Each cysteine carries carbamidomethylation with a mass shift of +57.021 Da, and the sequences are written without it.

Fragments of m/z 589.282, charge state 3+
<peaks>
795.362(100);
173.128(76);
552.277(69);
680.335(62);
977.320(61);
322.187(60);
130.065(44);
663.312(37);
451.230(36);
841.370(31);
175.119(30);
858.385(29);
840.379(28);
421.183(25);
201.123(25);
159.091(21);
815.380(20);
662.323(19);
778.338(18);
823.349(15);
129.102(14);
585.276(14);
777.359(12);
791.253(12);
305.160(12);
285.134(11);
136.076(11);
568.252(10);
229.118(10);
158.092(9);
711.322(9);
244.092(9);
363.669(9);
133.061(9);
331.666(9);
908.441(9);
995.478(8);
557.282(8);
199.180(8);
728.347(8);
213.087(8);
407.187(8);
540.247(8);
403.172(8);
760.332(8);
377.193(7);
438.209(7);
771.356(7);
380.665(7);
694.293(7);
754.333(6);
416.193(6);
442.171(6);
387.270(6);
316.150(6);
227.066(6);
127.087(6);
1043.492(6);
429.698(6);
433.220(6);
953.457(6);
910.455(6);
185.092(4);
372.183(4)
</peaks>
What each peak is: 175.12 y_1; 322.19 y_2; 451.23 y_3; 552.28 y_4; 680.34 y_5; 795.36 y_6; 908.44 y_7; 995.48 y_8; 438.21 b_3; 585.28 b_4; 771.36 b_5; 858.39 b_6; 429.70 b_6^2; 158.09 y_1-17; 305.16 y_2-17; 433.22 y_3-18; 662.32 y_5-18; 663.31 y_5-17; 331.67 y_5-18^2; 777.36 y_6-18; 778.34 y_6-17; 421.18 b_3-17; 568.25 b_4-17; 754.33 b_5-17; 840.38 b_6-18; 953.46 b_7-18; 557.28 a_4; 173.13 internal SI-28; 201.12 internal SI; 229.12 internal ID; 244.09 internal DQ; 285.13 internal HF; 316.15 internal SID; 159.09 W immonium
Likeliest peptide: (carb)-KEHFWSIDQTEFR, high, 99%
Mods: carbamylation on the N-terminus | Monoisotopic mass: 1764.8220 Da | Matched intensity: 69% | Protein's organism: Homo sapiens | Measured neutral mass: 1764.824 Da | Order not fixed by the main ion series: K1-H3

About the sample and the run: Organism of origin: Homo sapiens. Conditions of this sample: strain: LoVo. The enzyme used for digestion was trypsin. These are HCD spectra.